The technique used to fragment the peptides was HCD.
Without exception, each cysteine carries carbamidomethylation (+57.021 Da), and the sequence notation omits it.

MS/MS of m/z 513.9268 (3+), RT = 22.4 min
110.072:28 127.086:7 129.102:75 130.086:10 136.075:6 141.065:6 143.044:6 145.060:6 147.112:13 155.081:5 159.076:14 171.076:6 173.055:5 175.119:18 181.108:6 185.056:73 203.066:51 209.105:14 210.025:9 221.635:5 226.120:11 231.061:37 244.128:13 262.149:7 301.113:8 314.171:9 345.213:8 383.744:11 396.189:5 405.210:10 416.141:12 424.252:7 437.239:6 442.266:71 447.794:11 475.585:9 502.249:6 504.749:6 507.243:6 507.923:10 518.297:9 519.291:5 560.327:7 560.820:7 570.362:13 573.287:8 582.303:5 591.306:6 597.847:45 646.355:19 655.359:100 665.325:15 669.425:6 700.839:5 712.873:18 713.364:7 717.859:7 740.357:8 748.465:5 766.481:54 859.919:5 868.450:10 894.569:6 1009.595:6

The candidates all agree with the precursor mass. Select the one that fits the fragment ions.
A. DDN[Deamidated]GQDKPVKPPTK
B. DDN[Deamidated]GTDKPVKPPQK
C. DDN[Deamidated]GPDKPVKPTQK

A
b and y ions matched to peaks: 15 for A, 5 for B and 5 for C.

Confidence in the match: confident, 99%
Fragment matches: 655.359 y12(2+); 129.102 y1-H2O; 442.266 y4; 766.481 y7; 203.066 a2; 597.847 y11(2+); 231.061 b2; 646.355 y12-H2O(2+); 712.873 y13(2+); 147.112 y1; 570.362 y5; 244.128 internal DK; 416.141 internal DN[Deamidated]GQ; 383.744 y7(2+); 447.794 y8(2+); 130.086 y1-NH3; 507.923 precursor-H2O(3+); 475.585 y13(3+); 345.213 y3; 301.113 internal N[Deamidated]GQ; 560.327 y10-H2O(2+); 560.820 y10-NH3(2+); 424.252 y4-H2O; 145.060 internal N[Deamidated]G-CO; 894.569 y8; 437.239 y12(3+); 669.425 y6; 1009.595 y9; 748.465 y7-H2O; 221.635 y4(2+); 173.055 internal N[Deamidated]G